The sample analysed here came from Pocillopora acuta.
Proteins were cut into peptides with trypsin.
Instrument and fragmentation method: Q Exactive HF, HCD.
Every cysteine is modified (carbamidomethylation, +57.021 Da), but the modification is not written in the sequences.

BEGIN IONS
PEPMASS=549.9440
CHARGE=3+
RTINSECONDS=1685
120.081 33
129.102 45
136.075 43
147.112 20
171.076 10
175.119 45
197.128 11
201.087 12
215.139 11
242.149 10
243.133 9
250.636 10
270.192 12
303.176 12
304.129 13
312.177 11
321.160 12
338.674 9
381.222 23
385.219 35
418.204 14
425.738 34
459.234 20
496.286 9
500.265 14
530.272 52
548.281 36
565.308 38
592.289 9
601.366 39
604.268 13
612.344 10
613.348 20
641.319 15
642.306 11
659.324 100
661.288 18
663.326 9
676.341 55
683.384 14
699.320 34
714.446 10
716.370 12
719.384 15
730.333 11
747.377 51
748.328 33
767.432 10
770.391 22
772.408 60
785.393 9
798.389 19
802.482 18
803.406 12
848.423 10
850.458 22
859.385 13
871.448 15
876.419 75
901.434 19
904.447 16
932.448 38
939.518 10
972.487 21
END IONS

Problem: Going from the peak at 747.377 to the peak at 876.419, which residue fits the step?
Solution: The distance between the peaks is 129.042, which fits the residue mass of glutamate (E), 129.043.

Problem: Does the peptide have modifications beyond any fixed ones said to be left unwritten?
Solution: No modification to report.

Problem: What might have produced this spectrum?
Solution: RLDYQAEIEAFHR [0.99]

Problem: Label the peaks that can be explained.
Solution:
- 659.324: y5
- 876.419: b7
- 772.408: y6
- 676.341: b5
- 530.272: b4-H2O
- 747.377: b6
- 175.119: y1
- 136.075: immonium Y
- 548.281: b4
- 385.219: b3
- 120.081: immonium F
- 972.487: y8
- 719.384: a6
- 641.319: y5-H2O
- 859.385: b7-NH3
- 201.087: int. AE
- 321.160: y5-H2O 2+
- 270.192: b2
- 215.139: int. EI-CO
- 312.177: y2
- 848.423: a7
- 243.133: int. EI
- 338.674: b5 2+
Likely interfering peptide: IRPEYGSELAALQAK, 3+, precursor 549.30. Ions: y1 147.112, b4 496.286, y6 601.366, y7 714.446, b6 716.370, b7 803.406, b8 932.448